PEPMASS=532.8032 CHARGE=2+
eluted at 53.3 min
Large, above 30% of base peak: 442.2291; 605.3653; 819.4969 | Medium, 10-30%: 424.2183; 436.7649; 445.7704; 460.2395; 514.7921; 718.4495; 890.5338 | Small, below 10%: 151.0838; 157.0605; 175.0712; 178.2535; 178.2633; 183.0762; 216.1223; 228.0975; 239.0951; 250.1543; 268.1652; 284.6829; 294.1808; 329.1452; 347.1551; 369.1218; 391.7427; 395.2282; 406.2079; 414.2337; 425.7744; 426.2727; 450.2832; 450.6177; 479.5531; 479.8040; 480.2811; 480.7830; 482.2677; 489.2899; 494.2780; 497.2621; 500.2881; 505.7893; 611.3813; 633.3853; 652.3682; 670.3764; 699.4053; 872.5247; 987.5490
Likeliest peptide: SSATLPITFK (0.99)
Explained intensity: 74%
Cleavages seen: 7 of 9
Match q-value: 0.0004
Fragment ions: 157.0605 (b2-18), 175.0712 (b2), 228.0975 (b3-18), 294.1808 (y2), 329.1452 (b4-18), 347.1551 (b4), 395.2282 (y3), 436.7649 (y8-18^2), 442.2291 (b5-18), 445.7704 (y8^2), 460.2395 (b5), 480.2811 (y9-18^2), 480.7830 (y9-18^2 iso1), 489.2899 (y9^2), 605.3653 (y5), 652.3682 (b7-18), 670.3764 (b7), 718.4495 (y6), 819.4969 (y7), 872.5247 (y8-18), 890.5338 (y8)

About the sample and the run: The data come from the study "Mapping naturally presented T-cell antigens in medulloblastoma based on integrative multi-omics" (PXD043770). Sampled organism(s): Homo sapiens. Experimental condition: material: brain tumor tissue; clinical group: medulloblastoma; extract: HLA class I immunoprecipitation (W6/32). The analysis was done without digesting the sample with a protease. Precursors were fragmented using CID; instrument: Orbitrap Fusion Lumos.